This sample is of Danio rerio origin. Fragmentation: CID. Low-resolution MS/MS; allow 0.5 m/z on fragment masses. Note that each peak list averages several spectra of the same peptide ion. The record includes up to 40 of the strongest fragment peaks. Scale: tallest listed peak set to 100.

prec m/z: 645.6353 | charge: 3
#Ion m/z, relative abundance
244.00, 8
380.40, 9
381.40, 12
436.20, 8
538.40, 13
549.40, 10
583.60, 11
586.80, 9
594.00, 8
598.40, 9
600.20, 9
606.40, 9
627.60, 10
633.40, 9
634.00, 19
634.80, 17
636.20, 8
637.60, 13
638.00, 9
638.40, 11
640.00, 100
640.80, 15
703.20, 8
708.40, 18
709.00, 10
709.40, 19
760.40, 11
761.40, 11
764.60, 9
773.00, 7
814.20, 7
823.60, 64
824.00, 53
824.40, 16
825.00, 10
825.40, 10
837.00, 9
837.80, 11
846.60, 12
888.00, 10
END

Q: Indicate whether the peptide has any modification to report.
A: Yes, this peptide carries carbamidomethylation on C1.

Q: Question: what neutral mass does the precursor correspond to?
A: Result 1933.884 Da; calc: (m/z − 1.00728) × 3.

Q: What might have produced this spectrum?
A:
1) C(cam)ETELNLGEEGPQPHPK (confidence 0.99)

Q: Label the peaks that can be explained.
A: 640.00 is precursor-18^3, 823.60 is y15^2, 708.40 is y13^2, 538.40 is y10^2, 846.60 is b15^2, 381.40 is y3, 760.40 is y7, 549.40 is y15^3, 888.00 is y16^2, 606.40 is y5, 633.40 is b5, 244.00 is y2, 703.20 is y6, 436.20 is y8-18^2, 773.00 is y14^2

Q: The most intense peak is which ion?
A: That peak, m/z 640.00, is precursor-18^3: the whole peptide after loss of water.

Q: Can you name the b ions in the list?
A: b5 and b15.